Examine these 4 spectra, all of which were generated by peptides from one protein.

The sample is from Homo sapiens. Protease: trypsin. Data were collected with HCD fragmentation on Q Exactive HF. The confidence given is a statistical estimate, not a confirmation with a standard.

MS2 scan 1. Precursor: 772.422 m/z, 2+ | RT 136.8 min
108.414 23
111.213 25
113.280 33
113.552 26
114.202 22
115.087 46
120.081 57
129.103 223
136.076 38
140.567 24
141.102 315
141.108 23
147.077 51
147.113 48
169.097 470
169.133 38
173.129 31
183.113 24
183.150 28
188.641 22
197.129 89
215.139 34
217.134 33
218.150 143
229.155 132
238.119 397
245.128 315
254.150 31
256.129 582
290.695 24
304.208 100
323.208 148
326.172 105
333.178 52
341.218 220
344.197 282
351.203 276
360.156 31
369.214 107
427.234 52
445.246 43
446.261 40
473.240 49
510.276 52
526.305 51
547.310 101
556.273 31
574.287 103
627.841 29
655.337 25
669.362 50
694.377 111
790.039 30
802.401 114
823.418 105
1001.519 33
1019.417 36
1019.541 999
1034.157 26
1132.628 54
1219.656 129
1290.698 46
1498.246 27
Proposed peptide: GVPASLPVEFTIDAK 99%
Peak assignments: 120.081: F immonium, 129.103: a(2), 147.113: y(1), 218.150: y(2), 238.119: int PAS-H2O, 254.150: b(3), 256.129: int PAS, 326.172: int PVE, 333.178: y(3), 369.214: int PASL, 446.261: y(4), 473.240: int PVEF, 510.276: y(9)^2, 547.310: y(5), 574.287: int PVEFT, 694.377: y(6), 823.418: y(7), 1019.541: y(9), 1132.628: y(10), 1219.656: y(11), 1290.698: y(12)

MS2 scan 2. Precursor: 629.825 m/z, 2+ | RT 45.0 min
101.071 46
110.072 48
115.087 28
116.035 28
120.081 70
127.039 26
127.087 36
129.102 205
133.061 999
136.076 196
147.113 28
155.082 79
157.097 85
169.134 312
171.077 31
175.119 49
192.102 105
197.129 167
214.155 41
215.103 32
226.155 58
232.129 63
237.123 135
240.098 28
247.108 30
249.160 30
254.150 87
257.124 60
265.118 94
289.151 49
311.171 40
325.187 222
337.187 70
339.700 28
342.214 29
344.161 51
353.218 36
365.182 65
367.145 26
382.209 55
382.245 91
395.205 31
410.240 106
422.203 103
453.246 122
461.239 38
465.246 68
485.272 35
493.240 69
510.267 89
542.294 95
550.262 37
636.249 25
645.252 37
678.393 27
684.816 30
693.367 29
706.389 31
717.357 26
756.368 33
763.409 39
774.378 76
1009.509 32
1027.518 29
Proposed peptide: YTPVQQGPVGVN 99%
Peak assignments: 101.071: Q immonium, 116.035: y(1)-NH3, 133.061: y(1), 136.076: Y immonium, 215.103: y(2)-NH3, 232.129: y(2), 237.123: a(2), 247.108: b(2)-H2O, 254.150: int GPV, 265.118: b(2), 289.151: y(3), 311.171: int GPVG, 325.187: int PVQ, 344.161: b(3)-H2O, 353.218: int PVGV, 382.209: int QGPV, 453.246: int PVQQ, 461.239: b(4), 485.272: y(5), 510.267: int PVQQG, 542.294: y(6), 717.357: b(6), 756.368: b(7)-H2O, 774.378: b(7), 1009.509: b(10)-H2O, 1027.518: b(10)

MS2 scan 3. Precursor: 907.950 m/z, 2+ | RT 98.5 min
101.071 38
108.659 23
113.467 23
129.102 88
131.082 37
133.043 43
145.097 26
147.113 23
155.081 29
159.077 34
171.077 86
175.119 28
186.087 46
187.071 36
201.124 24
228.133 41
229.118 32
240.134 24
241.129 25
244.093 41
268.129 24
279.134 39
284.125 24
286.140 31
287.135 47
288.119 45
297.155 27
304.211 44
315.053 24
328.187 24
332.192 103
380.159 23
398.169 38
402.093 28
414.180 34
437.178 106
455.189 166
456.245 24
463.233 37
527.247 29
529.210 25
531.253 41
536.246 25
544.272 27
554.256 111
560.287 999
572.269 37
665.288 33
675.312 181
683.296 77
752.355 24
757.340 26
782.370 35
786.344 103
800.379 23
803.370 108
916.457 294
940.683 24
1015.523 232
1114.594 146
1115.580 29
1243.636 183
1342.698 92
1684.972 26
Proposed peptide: GAGTGEVEVVIQDPMGQK 99%
Peak assignments: 101.071: a(2), 129.102: y(1)-H2O, 131.082: int GT-CO, 147.113: y(1), 159.077: int GT, 186.087: b(3), 187.071: int GE, 201.124: int EV-CO, 229.118: int EV, 244.093: int QD, 268.129: int GEV-H2O, 286.140: int GEV, 287.135: b(4), 288.119: int TGE, 328.187: int VEV, 332.192: y(3), 414.180: int PMGQ, 455.189: b(6)-H2O, 456.245: int VIQD, 463.233: y(4), 544.272: a(7), 554.256: b(7)-H2O, 560.287: y(5), 572.269: b(7), 675.312: y(6), 683.296: b(8)-H2O, 782.370: b(9)-H2O, 786.344: y(7)-NH3, 800.379: b(9), 803.370: y(7), 916.457: y(8), 1015.523: y(9), 1114.594: y(10), 1243.636: y(11), 1342.698: y(12)

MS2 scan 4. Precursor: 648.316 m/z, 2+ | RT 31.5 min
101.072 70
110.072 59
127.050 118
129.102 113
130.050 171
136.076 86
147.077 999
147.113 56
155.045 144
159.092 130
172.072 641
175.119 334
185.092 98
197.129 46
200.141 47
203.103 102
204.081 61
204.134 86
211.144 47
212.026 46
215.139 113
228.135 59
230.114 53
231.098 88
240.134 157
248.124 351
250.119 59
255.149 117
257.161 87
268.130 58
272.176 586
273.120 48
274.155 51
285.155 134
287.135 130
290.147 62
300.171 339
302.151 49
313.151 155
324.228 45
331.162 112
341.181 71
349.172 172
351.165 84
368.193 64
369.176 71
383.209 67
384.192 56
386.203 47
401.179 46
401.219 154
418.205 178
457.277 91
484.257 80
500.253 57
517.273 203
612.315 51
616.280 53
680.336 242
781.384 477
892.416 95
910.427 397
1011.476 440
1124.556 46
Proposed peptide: GNLTETYVQDR 99%
Peak assignments: 101.072: Q immonium, 136.076: Y immonium, 155.045: b(2)-NH3, 172.072: b(2), 175.119: y(1), 197.129: int LT-H2O, 200.141: int NL-CO, 203.103: int TE-CO, 215.139: int LT, 228.135: int NL, 231.098: int TE, 257.161: a(3), 268.130: b(3)-NH3, 273.120: y(2)-NH3, 285.155: b(3), 290.147: y(2), 368.193: b(4)-H2O, 369.176: b(4)-NH3, 386.203: b(4), 401.179: y(3)-NH3, 418.205: y(3), 517.273: y(4), 680.336: y(5), 781.384: y(6), 892.416: y(7)-H2O, 910.427: y(7), 1011.476: y(8), 1124.556: y(9)

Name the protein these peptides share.
Filamin-A (FLNA, P21333).